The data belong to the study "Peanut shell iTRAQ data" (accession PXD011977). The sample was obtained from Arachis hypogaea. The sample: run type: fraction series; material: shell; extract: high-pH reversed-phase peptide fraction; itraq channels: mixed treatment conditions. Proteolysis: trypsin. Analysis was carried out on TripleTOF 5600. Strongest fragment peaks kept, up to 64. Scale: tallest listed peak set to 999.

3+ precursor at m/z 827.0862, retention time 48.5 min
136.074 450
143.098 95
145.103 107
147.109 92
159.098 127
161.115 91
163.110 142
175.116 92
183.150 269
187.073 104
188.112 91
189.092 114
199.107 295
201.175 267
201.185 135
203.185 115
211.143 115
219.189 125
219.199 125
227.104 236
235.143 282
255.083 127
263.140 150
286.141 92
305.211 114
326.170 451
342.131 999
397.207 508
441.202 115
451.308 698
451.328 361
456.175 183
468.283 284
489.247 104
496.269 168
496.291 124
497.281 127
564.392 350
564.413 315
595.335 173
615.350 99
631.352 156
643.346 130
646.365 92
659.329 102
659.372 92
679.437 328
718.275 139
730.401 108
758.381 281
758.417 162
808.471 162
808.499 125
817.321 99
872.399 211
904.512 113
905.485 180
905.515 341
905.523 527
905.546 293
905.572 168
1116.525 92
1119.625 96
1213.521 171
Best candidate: VYPLDAVFDNPEDVPEDIK[iTRAQ8plex]
Reliability: confident
Mods: an iTRAQ 8-plex tag on K19
Chemical formula: C106[13C]7H171N24[15N]O37
Monoisotopic mass: 2478.2473 Da
Mass error: -4.2 ppm
Intensity explained: 42%
Bonds covered: 9 of 18
Residues whose order the peaks leave open: V1-Y2, P3-A6, D9-E12, D13-V14, I18-K19
Peaks accounted for:
136.074 450 immonium Y
143.098 95 none
145.103 107 none
147.109 92 none
159.098 127 none
161.115 91 none
163.110 142 none
175.116 92 none
183.150 269 none
187.073 104 none
188.112 91 none
189.092 114 none
199.107 295 none
201.175 267 none
201.185 135 none
203.185 115 none
211.143 115 none
219.189 125 none
219.199 125 none
227.104 236 none
235.143 282 a2+
255.083 127 none
263.140 150 b2+
286.141 92 int DAV
305.211 114 none
326.170 451 int PLD
342.131 999 int PED
397.207 508 int PLDA
441.202 115 int PEDV
451.308 698 none
451.328 361 none
456.175 183 int DNPE
468.283 284 none
489.247 104 none
496.269 168 none
496.291 124 none
497.281 127 none
564.392 350 y2+
564.413 315 none
595.335 173 none
615.350 99 none
631.352 156 a6+
643.346 130 int PLDAVF
646.365 92 none
659.329 102 b6+
659.372 92 none
679.437 328 y3+
718.275 139 none
730.401 108 none
758.381 281 none
758.417 162 b7+
808.471 162 y4+
808.499 125 none
817.321 99 none
872.399 211 none
904.512 113 none
905.485 180 b8+
905.515 341 none
905.523 527 y5+
905.546 293 none
905.572 168 none
1116.525 92 b10-H2O+
1119.625 96 y7+
1213.521 171 none